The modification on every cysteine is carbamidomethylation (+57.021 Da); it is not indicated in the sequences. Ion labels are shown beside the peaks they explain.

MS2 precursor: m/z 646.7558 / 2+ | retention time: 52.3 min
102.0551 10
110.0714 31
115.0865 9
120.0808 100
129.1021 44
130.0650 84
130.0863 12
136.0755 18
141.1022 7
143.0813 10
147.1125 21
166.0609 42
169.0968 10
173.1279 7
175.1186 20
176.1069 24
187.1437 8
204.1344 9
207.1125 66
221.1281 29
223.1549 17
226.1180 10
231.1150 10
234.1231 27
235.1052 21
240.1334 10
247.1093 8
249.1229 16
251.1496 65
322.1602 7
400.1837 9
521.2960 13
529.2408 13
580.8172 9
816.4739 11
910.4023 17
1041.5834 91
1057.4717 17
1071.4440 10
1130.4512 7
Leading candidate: none found
Observed mass: 1291.497 Da

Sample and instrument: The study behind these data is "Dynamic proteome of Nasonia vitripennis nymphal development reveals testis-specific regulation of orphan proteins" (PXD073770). The material is from Nasonia vitripennis. Cleavage enzyme: trypsin. Which instrument? Q Exactive HF.